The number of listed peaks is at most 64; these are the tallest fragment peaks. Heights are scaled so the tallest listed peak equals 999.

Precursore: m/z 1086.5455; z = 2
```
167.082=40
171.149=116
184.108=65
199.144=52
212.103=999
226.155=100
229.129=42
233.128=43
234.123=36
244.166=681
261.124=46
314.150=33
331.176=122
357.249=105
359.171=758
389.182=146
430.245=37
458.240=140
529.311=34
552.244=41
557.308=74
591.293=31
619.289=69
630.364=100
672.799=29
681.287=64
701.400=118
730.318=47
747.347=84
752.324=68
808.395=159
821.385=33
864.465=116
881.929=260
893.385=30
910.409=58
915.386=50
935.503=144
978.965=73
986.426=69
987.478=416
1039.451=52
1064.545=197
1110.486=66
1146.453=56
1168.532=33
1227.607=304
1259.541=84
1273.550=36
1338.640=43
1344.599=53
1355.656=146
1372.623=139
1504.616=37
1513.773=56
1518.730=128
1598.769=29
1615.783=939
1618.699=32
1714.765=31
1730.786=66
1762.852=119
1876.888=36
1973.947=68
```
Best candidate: VVPNFPYQYEAYAC[Carbamidomethyl]LLPK (99%)
PTMs: carbamidomethylation on C14 | Formula: C104H150N22O27S | Precursor error: +0.1 ppm | Intensity explained: 84% | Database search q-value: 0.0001 | Protein's organism: Synechocystis sp. | Precursor neutral mass: 2171.076 Da
Interpreted peaks: {"171.15": "a(2)", "184.11": "int. PN-CO", "199.14": "b(2)", "212.10": "int. PN", "226.16": "y(2)-H2O", "233.13": "int. PY-CO", "244.17": "y(2)", "261.12": "int. PY", "357.25": "y(3)", "359.17": "int. PNF", "389.18": "int. PYQ", "458.24": "int. VPNF", "529.31": "a(5)", "552.24": "int. PYQY", "557.31": "b(5)", "619.29": "int. PNFPY", "630.36": "y(5)", "681.29": "int. PYQYE", "701.40": "y(6)", "747.35": "int. PNFPYQ", "752.32": "int. PYQYEA", "808.40": "y(13)^2", "864.47": "y(7)", "881.93": "y(14)^2", "935.50": "y(8)", "978.97": "y(16)-NH3^2", "987.48": "y(16)^2", "1064.55": "y(9)", "1227.61": "y(10)", "1338.64": "y(11)-NH3", "1355.66": "y(11)", "1518.73": "y(12)", "1598.77": "y(13)-NH3", "1615.78": "y(13)", "1762.85": "y(14)", "1876.89": "y(15)", "1973.95": "y(16)"}

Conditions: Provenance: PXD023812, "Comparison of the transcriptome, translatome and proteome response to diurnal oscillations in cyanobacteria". The sample was taken from Synechocystis sp. PCC 6803 substr. GT-I. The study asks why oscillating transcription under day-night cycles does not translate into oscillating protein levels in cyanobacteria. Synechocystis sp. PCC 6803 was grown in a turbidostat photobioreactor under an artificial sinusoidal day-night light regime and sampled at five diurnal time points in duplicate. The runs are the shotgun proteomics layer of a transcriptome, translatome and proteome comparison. Bead-beating lysis in 8 M urea/TEAB, DTT/CAA reduction-alkylation, Lys-C then trypsin digestion, C18 Sep-Pak cleanup; nanoLC on 50 cm C18 column, 90 min gradient, Q Exactive HF data-dependent Top 8 acquisition. Sample details: strain: PCC 6803 substrain GT-I; material: cells; medium: BG-11; setting: turbidostat photobioreactor, artificial day-night light regime, 7% CO2. Protein cleavage by trypsin. These are HCD spectra acquired on Q Exactive HF.